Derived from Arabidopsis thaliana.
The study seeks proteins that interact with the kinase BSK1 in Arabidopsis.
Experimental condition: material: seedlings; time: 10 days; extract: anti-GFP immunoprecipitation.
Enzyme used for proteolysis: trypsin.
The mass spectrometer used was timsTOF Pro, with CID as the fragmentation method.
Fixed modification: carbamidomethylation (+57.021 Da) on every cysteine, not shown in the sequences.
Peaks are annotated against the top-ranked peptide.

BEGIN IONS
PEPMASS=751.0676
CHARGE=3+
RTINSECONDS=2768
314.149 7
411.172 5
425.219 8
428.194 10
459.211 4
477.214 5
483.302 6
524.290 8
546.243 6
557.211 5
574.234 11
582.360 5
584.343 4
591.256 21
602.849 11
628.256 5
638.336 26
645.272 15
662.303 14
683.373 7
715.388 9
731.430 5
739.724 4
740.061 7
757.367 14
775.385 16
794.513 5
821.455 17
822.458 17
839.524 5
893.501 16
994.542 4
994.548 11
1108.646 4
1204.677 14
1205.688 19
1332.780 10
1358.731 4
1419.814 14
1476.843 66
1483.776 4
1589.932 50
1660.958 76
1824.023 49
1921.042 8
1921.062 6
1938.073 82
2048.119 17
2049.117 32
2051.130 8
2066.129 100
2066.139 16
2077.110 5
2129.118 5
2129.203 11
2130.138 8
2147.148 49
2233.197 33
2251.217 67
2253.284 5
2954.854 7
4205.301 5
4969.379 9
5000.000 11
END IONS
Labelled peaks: 425.219 -> y3 +YSR, 524.290 -> y4 +V, 638.336 -> y5 +N, 822.458 -> y7 +AL, 893.501 -> y8 +A, 994.542 -> y9 +T, 1204.677 -> y11 +PL, 602.849 -> y11²⁺, 1332.780 -> y12 +K, 1419.814 -> y13 +S, 1476.843 -> y14 +G, 1589.932 -> y15 +I, 1660.958 -> y16 +A, 1824.023 -> y17 +Y, 1938.073 -> y18 +N, 2066.129 -> y19 +Q, 314.149 -> b3 +NAQ, 428.194 -> b4 +N, 591.256 -> b5 +Y, 662.303 -> b6 +A, 775.385 -> b7 +I, 1358.731 -> b13, 715.388 -> b14²⁺ +A, 2077.110 -> b20, 1921.042 -> y18-NH3, 2048.119 -> y19-H2O, 2049.117 -> y19-NH3, 411.172 -> b4-NH3, 574.234 -> b5-NH3, 645.272 -> b6-NH3, 757.367 -> b7-H2O, 1483.776 -> b15-NH3, 2251.217 -> parent, 477.214 -> AQNY internal, 1205.688 -> y11+i
Call: NAQNYAIGSKPLTAALNVYSR (high, 99%)
PTMs: none
Theoretical neutral mass: 2250.1757 Da
Precursor error: +2.3 ppm
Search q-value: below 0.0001
Observed mass: 2250.181 Da
Order not fixed by the main ion series: N1-A2, P11-L12, A15-L16, Y19-S20